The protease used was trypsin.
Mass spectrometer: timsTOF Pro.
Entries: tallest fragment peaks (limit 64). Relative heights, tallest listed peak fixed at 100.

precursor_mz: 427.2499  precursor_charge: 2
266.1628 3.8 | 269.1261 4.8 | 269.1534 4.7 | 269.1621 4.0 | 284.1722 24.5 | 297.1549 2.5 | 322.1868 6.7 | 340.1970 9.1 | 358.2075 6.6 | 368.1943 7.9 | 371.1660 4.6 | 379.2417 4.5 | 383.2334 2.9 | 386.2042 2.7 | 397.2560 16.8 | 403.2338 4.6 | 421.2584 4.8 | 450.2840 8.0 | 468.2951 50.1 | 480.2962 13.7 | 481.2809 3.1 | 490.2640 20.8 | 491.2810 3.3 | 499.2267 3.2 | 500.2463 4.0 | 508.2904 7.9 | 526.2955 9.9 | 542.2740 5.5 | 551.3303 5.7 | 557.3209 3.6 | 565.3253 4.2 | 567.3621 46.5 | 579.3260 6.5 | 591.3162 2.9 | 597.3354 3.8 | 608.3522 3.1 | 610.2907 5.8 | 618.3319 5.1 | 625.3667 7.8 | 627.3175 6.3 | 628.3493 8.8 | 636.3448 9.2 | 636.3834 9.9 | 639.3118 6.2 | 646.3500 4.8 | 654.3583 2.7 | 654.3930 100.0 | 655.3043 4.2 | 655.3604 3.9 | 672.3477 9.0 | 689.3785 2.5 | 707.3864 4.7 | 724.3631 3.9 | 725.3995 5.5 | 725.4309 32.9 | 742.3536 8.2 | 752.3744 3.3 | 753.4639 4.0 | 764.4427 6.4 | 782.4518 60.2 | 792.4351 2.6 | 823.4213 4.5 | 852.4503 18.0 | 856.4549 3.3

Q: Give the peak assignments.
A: 284.17: y2, 397.26: y3, 468.30: y4, 567.36: y5, 654.39: y6, 725.43: y7, 782.45: y8, 386.20: b5, 707.39: b8, 266.16: y2-H2O, 450.28: y4-H2O, 636.38: y6-H2O, 764.44: y8-H2O, 269.13: b4-H2O, 368.19: b5-H2O, 689.38: b8-H2O, 358.21: a5, 322.19: internal-ALH, 421.26: internal-VALH

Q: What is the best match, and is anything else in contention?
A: AGASVALHK, probability 99%

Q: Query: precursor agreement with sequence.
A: The deviation from the calculated m/z of 427.2482 is +4.1 ppm.

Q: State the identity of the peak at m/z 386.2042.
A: That's b5 at m/z 386.2042, in other words the first 5 residues (AGASV), charge 1+.

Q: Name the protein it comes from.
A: 26S proteasome regulatory subunit 6B (XAT740_LOCUS18852, A0A814PU19, Adineta ricciae), residues 126 to 134 (shared; other genes: 4).